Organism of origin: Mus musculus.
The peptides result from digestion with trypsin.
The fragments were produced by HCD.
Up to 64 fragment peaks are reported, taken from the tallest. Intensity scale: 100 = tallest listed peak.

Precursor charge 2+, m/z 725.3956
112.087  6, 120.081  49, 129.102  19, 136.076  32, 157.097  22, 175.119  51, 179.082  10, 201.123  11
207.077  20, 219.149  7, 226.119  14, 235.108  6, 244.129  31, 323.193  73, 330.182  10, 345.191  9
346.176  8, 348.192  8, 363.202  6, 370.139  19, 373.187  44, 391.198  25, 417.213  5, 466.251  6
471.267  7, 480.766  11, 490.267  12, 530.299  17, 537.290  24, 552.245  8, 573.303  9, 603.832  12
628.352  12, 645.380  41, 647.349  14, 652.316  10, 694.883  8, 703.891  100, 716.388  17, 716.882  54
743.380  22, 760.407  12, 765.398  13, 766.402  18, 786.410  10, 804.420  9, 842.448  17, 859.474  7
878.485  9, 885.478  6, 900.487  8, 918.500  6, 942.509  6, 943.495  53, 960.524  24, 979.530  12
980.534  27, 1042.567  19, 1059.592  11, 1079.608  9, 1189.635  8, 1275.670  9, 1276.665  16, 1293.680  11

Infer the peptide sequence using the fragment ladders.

For precursor m/z 725.3956 and charge 2+: neutral mass 1448.777 Da.

The y ions, taken from the C-terminus, build up from water plus a proton (19.018):
y1 175.119: +156.101 = R
y 645.380: +470.261 = a gap (residues unknown)
y 760.407: +115.027 = D
y 859.474: +99.067 = V
y 960.524: +101.050 = T
y 1059.592: +99.068 = V
MH+ - last y ion: 390.19 = a gap (residues unknown)

b ions read from the N-terminal end; the starting point is a proton (1.007):
b 157.097: +156.090 = a gap, perhaps R, or G + V
b 244.129: +87.032 = S
b 391.198: +147.069 = F
b 490.267: +99.069 = V
b 1275.670: +785.403 = a gap (residues unknown)
Remaining mass between the last b ion and MH+ - H2O: 156.10 = R

Together the steps give [gap 156.090]SFVTVD[gap 470.261]R, with each open stretch written as its mass.

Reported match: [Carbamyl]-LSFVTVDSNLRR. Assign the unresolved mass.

Gap 156.090 -> [Carbamyl]-L (156.090)
Gap 470.261 -> SNLR (470.260)
Total: 1448.774 Da calculated, 1448.777 Da from the precursor.

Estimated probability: 0.90
Ions assigned:
mz,ion
112.087,imm R-NH3
120.081,imm F
129.102,a1
157.097,b1
175.119,y1
201.123,internal VT
226.119,b2-H2O
235.108,internal SF
244.129,b2
330.182,internal FVT-H2O
348.192,internal FVT
363.202,a3
373.187,b3-H2O
391.198,b3
471.267,internal SNLR
480.766,y8++
490.267,b4
530.299,y9++
573.303,b5-H2O
603.832,y10++
628.352,y5-NH3
645.380,y5
647.349,y11++
716.388,precursor-H2O++
716.882,precursor-NH3++
743.380,y6-NH3
760.407,y6
842.448,y7-NH3
859.474,y7
942.509,y8-H2O
943.495,y8-NH3
960.524,y8
1042.567,y9-NH3
1059.592,y9
1189.635,y10-NH3
1275.670,b11
1276.665,y11-NH3